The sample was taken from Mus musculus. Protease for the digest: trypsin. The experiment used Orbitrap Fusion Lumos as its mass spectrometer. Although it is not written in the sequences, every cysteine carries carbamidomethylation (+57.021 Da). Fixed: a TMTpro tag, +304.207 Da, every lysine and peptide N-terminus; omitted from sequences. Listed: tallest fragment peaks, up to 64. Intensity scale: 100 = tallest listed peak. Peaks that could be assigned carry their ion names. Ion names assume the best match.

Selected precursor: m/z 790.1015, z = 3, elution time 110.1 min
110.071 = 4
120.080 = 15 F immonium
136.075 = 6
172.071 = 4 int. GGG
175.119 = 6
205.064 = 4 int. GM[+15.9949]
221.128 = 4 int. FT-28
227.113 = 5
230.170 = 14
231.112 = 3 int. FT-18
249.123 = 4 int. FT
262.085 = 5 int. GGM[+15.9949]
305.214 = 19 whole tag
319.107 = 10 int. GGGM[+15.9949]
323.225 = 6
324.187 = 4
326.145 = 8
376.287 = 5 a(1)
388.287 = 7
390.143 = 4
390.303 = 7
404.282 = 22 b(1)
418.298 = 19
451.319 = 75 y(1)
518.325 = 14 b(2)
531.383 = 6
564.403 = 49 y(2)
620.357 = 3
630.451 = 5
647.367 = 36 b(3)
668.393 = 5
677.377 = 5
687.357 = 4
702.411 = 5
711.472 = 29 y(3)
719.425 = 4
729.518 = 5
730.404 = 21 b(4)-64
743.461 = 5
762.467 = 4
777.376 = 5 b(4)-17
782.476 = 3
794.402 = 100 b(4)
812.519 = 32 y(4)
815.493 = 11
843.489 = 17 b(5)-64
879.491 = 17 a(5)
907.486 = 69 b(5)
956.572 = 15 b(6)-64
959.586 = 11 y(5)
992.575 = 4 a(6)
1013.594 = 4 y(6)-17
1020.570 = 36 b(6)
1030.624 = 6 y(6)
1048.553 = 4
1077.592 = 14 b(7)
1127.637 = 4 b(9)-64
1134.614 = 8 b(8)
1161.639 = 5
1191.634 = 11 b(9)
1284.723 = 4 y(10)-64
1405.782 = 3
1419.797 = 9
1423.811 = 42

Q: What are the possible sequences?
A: VNEM[+15.9949]IIGGGM[+15.9949]AFTFLK 0.99
Looks chimeric with: LLVVYPWTQR, 2+, precursor 789.97. Ions: y(1) 175.119, b(2) 531.383, b(3) 630.451, y(5) 687.357, b(4) 729.518, y(8) 1048.553, y(9) 1161.639